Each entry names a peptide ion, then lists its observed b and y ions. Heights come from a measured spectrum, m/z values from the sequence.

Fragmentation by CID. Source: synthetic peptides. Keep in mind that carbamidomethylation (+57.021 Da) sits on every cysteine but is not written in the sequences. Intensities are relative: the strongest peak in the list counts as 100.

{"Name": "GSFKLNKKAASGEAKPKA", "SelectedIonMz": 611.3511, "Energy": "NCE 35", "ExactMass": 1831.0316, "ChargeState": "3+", "peak_list": {"218.150": [2, "y2"], "222.152": [2, "y4++"], "267.158": [4, "b5++"], "292.129": [1, "b3"], "315.203": [26, "y3"], "322.192": [1, "y6++"], "388.227": [2, "b7++"], "394.219": [4, "y8++"], "420.224": [7, "b4"], "429.738": [3, "y9++"], "443.298": [21, "y4"], "452.274": [37, "b8++"], "465.256": [8, "y10++"], "487.793": [30, "b9++"], "514.335": [55, "y5"], "523.311": [40, "b10++"], "529.304": [30, "y11++"], "533.308": [26, "b5"], "566.827": [40, "b11++"], "593.351": [26, "y12++"], "595.338": [12, "b12++"], "643.377": [10, "y6"], "647.351": [9, "b6"], "650.373": [25, "y13++"], "659.859": [34, "b13++"], "695.378": [29, "b14++"], "700.399": [32, "y7"], "706.915": [58, "y14++"], "759.425": [100, "b15++"], "770.962": [38, "y15++"], "775.446": [22, "b7"], "787.431": [41, "y8"], "807.952": [10, "b16++"], "844.496": [12, "y16++"], "858.468": [32, "y9"], "871.999": [14, "b17++"], "888.012": [1, "y17++"], "903.541": [5, "b8"], "929.505": [38, "y10"], "974.578": [3, "b9"], "1045.615": [2, "b10"], "1057.600": [4, "y11"], "1132.647": [1, "b11"]}}

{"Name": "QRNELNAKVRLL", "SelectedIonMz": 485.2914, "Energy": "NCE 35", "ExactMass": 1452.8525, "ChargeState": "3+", "peak_list": {"143.087": [1, "b2++"], "200.109": [4, "b3++"], "201.147": [1, "y3++"], "245.186": [7, "y2"], "250.681": [1, "y4++"], "264.630": [5, "b4++"], "285.167": [3, "b2"], "314.729": [14, "y5++"], "321.172": [4, "b5++"], "350.247": [18, "y6++"], "378.193": [9, "b6++"], "399.210": [17, "b3"], "401.287": [19, "y3"], "407.269": [24, "y7++"], "413.712": [8, "b7++"], "500.355": [100, "y4"], "527.294": [4, "b9++"], "528.253": [51, "b4"], "528.332": [51, "y9++"], "585.354": [9, "y10++"], "605.344": [5, "b10++"], "628.450": [40, "y5"], "641.337": [27, "b5"], "661.886": [6, "b11++"], "699.488": [27, "y6"], "755.379": [13, "b6"], "813.531": [17, "y7"], "826.417": [17, "b7"], "926.615": [1, "y8"], "954.512": [1, "b8"]}}

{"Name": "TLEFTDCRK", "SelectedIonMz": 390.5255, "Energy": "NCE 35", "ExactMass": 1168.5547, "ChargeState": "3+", "peak_list": {"147.113": [1, "y1"], "152.111": [1, "y2++"], "215.139": [21, "b2"], "232.126": [7, "y3++"], "289.639": [1, "y4++"], "303.214": [1, "y2"], "340.163": [1, "y5++"], "344.182": [2, "b3"], "413.697": [11, "y6++"], "463.245": [1, "y3"], "478.219": [100, "y7++"], "491.250": [1, "b4"], "512.232": [1, "b8++"], "534.761": [18, "y8++"], "578.271": [1, "y4"], "592.298": [1, "b5"], "679.319": [1, "y5"], "707.325": [1, "b6"]}}

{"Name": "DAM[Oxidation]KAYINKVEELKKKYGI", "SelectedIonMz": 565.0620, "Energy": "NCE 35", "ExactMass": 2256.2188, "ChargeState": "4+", "peak_list": {"187.071": [8, "b2"], "189.123": [2, "y2"], "203.464": [1, "y5+++"], "246.162": [4, "y6+++"], "267.123": [1, "b5++"], "304.692": [4, "y5++"], "334.107": [12, "b3"], "348.655": [4, "b6++"], "351.180": [2, "b9+++"], "352.187": [11, "y3"], "368.739": [15, "y6++"], "369.885": [4, "y9+++"], "384.202": [3, "b10+++"], "402.908": [5, "y10+++"], "405.197": [6, "b7++"], "425.281": [100, "y7++"], "427.217": [8, "b11+++"], "445.606": [17, "y11+++"], "462.202": [9, "b4"], "462.218": [9, "b8++"], "470.231": [11, "b12+++"], "480.282": [28, "y4"], "483.621": [23, "y12+++"], "507.925": [29, "b13+++"], "521.315": [61, "y13+++"], "533.239": [55, "b5"], "550.624": [39, "b14+++"], "554.324": [40, "y9++"], "575.670": [7, "y14+++"], "575.800": [7, "b10++"], "593.322": [6, "b15+++"], "599.349": [35, "y15+++"], "603.858": [97, "y10++"], "608.377": [47, "y5"], "636.020": [25, "b16+++"], "640.321": [16, "b11++"], "642.047": [67, "y16+++"], "667.906": [59, "y11++"], "690.375": [8, "b17+++"], "696.302": [54, "b6"], "704.842": [46, "b12++"], "709.382": [40, "b18+++"], "714.738": [12, "y18+++"], "724.927": [99, "y12++"], "736.472": [27, "y6"], "761.385": [7, "b13++"], "781.469": [60, "y13++"], "809.386": [16, "b7"], "825.432": [5, "b14++"], "849.556": [5, "y7"], "863.001": [9, "y14++"], "889.479": [4, "b15++"], "898.519": [21, "y15++"], "923.429": [4, "b8"], "953.527": [2, "b16++"], "962.567": [1, "y16++"], "978.598": [2, "y8"], "1051.524": [1, "b9"], "1063.569": [1, "b18++"], "1071.603": [1, "y18++"], "1107.641": [2, "y9"], "1206.709": [1, "y10"]}}

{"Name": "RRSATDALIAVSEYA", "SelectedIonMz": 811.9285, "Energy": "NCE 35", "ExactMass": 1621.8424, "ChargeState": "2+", "peak_list": {"253.118": [2, "y2"], "313.210": [4, "b2"], "379.699": [3, "b7++"], "382.161": [2, "y3"], "400.242": [1, "b3"], "436.241": [6, "b8++"], "469.193": [3, "y4"], "471.279": [2, "b4"], "492.783": [10, "b9++"], "528.301": [19, "b10++"], "568.261": [6, "y5"], "572.326": [4, "b5"], "577.836": [17, "b11++"], "621.352": [12, "b12++"], "639.298": [9, "y6"], "685.873": [46, "b13++"], "687.353": [48, "b6"], "752.383": [10, "y7"], "758.390": [39, "b7"], "767.405": [100, "b14++"], "865.467": [4, "y8"], "871.474": [3, "b8"], "936.504": [5, "y9"], "984.559": [6, "b9"], "1051.531": [3, "y10"], "1055.596": [3, "b10"], "1152.578": [1, "y11"], "1154.664": [1, "b11"], "1223.615": [2, "y12"], "1241.696": [2, "b12"], "1310.647": [1, "y13"], "1466.749": [1, "y14"], "1533.802": [1, "b14"]}}

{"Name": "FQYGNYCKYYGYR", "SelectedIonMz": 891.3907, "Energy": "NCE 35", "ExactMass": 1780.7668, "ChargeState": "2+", "peak_list": {"276.134": [8, "b2"], "338.182": [2, "y2"], "395.204": [13, "y3"], "425.216": [1, "y6++"], "439.198": [4, "b3"], "496.219": [1, "b4"], "505.232": [1, "y7++"], "531.229": [1, "b8++"], "558.267": [28, "y4"], "610.262": [2, "b5"], "672.296": [16, "y10++"], "694.292": [1, "b10++"], "721.330": [40, "y5"], "753.827": [100, "y11++"], "773.325": [7, "b6"], "804.335": [3, "b12++"], "817.856": [8, "y12++"], "849.425": [19, "y6"], "933.356": [3, "b7"], "1009.456": [24, "y7"], "1061.451": [5, "b8"], "1172.519": [20, "y8"], "1224.514": [10, "b9"], "1286.562": [11, "y9"], "1343.584": [29, "y10"], "1387.578": [8, "b10"], "1444.599": [2, "b11"], "1506.647": [31, "y11"], "1607.662": [3, "b12"], "1634.706": [1, "y12"]}}